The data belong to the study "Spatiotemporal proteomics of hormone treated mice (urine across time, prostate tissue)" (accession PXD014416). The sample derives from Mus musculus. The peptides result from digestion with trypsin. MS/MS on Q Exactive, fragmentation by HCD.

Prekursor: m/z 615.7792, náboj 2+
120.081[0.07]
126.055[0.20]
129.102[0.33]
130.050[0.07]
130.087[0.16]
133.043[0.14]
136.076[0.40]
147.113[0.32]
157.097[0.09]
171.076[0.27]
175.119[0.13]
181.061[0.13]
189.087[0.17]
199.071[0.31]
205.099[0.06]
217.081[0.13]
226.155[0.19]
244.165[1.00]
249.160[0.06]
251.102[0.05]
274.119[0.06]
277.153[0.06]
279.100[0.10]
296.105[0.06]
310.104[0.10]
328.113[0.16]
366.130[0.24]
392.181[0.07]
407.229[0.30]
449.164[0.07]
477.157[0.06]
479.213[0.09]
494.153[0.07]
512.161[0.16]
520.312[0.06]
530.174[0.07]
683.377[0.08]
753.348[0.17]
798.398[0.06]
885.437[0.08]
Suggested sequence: ESESDYLYPK
Probability: 99%
Chemical formula: C55H79N11O21; Error: -1.1 ppm; Share of listed intensity explained: 70%; Bond coverage: 8 of 9; Organism: Mus musculus
Assigned peaks:
ion	m/z
y1-H2O	129.102
y1-NH3	130.087
imm. Y	136.076
y1	147.113
a2	189.087
b2-H2O	199.071
b2	217.081
y2-H2O	226.155
y2	244.165
int(YL-CO)	249.160
int(DY-CO)	251.102
int(YL)	277.153
int(DY)	279.100
b3-H2O	328.113
int(SDY)	366.130
int(DYL)	392.181
y3	407.229
int(SDYL)	479.213
y4	520.312
b5-H2O	530.174
y5	683.377
y6	798.398
y7	885.437